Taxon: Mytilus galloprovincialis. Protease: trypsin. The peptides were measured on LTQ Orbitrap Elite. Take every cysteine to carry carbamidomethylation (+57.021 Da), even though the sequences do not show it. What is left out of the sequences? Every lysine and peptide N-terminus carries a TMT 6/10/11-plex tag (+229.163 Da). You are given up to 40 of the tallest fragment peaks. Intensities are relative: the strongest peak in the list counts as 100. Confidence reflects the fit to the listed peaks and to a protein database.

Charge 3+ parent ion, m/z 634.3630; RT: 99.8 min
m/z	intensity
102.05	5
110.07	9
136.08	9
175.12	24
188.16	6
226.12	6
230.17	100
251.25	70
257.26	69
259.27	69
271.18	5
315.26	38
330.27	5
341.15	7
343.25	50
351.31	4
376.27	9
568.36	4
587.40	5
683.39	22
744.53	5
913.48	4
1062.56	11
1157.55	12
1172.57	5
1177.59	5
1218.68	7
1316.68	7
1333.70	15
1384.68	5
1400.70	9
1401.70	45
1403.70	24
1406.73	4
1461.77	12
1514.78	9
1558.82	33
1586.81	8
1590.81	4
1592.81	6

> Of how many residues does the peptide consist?
12 amino acid residues.

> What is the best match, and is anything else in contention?
LPQDTEEDKVLR [confident]

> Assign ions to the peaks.
y1 (175.12) | y4 (744.53) | y8 (1218.68) | y9 (1333.70) | y10 (1461.77) | y11 (1558.82) | b1 (343.25) | b3 (568.36) | b4 (683.39) | b6 (913.48) | b8 (1157.55) | y2-NH3 (271.18) | y9-NH3 (1316.68) | a1 (315.26) | internal PQD (341.15) | imm E (102.05) | intact tag (230.17)

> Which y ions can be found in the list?
y1, y4, y8, y9, y10 and y11.

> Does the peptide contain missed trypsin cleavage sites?
The number of missed sites is 1: after K9.

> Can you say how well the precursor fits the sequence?
Calc. m/z 634.3630, error 0.0 ppm.